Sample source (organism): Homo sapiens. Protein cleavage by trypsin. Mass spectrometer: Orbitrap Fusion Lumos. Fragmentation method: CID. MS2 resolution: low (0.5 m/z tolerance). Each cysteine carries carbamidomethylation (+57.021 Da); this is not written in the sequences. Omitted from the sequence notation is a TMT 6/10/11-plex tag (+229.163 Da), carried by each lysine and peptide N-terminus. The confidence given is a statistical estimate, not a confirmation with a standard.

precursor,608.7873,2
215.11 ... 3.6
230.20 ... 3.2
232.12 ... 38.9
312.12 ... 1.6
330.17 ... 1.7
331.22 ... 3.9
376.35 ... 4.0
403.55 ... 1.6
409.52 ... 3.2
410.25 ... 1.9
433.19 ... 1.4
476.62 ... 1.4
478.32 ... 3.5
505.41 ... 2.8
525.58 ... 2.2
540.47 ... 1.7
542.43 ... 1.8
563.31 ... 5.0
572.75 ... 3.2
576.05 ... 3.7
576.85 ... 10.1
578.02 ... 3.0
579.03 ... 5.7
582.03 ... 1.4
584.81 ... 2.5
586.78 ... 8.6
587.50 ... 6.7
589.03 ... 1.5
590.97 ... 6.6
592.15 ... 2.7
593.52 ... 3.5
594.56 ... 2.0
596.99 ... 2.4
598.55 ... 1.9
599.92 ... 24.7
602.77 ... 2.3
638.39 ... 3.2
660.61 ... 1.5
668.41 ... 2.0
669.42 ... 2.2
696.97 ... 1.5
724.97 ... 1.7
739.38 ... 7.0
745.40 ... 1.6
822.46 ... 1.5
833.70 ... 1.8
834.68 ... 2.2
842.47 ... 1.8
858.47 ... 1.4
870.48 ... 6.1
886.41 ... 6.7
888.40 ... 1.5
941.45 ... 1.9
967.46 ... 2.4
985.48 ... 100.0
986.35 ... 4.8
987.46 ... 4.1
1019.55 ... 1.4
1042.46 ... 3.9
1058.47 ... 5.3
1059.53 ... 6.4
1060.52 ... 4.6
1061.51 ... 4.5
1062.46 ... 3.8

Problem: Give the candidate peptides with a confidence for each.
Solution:
- TFCTMDGR (confident, 99%)

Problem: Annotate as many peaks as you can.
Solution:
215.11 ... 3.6 y2-NH3
230.20 ... 3.2 unknown
232.12 ... 38.9 y2
312.12 ... 1.6 unknown
330.17 ... 1.7 unknown
331.22 ... 3.9 b1
376.35 ... 4.0 unknown
403.55 ... 1.6 unknown
409.52 ... 3.2 unknown
410.25 ... 1.9 unknown
433.19 ... 1.4 unknown
476.62 ... 1.4 unknown
478.32 ... 3.5 unknown
505.41 ... 2.8 unknown
525.58 ... 2.2 unknown
540.47 ... 1.7 unknown
542.43 ... 1.8 unknown
563.31 ... 5.0 unknown
572.75 ... 3.2 unknown
576.05 ... 3.7 unknown
576.85 ... 10.1 unknown
578.02 ... 3.0 unknown
579.03 ... 5.7 unknown
582.03 ... 1.4 unknown
584.81 ... 2.5 unknown
586.78 ... 8.6 unknown
587.50 ... 6.7 unknown
589.03 ... 1.5 unknown
590.97 ... 6.6 unknown
592.15 ... 2.7 unknown
593.52 ... 3.5 unknown
594.56 ... 2.0 unknown
596.99 ... 2.4 unknown
598.55 ... 1.9 unknown
599.92 ... 24.7 prec-H2O 2+
602.77 ... 2.3 unknown
638.39 ... 3.2 b3
660.61 ... 1.5 unknown
668.41 ... 2.0 unknown
669.42 ... 2.2 unknown
696.97 ... 1.5 unknown
724.97 ... 1.7 unknown
739.38 ... 7.0 unknown
745.40 ... 1.6 unknown
822.46 ... 1.5 unknown
833.70 ... 1.8 unknown
834.68 ... 2.2 unknown
842.47 ... 1.8 unknown
858.47 ... 1.4 unknown
870.48 ... 6.1 b5
886.41 ... 6.7 y7
888.40 ... 1.5 unknown
941.45 ... 1.9 unknown
967.46 ... 2.4 b6-H2O
985.48 ... 100.0 b6
986.35 ... 4.8 b6 isotope
987.46 ... 4.1 unknown
1019.55 ... 1.4 unknown
1042.46 ... 3.9 b7
1058.47 ... 5.3 unknown
1059.53 ... 6.4 unknown
1060.52 ... 4.6 unknown
1061.51 ... 4.5 unknown
1062.46 ... 3.8 unknown

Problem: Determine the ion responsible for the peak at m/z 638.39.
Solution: m/z 638.39 represents b3, namely the first 3 residues (TFC), charge 1+.

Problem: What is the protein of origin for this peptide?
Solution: Probable ATP-dependent RNA helicase DHX40 (DHX40, Q8IX18), residues 639 to 646.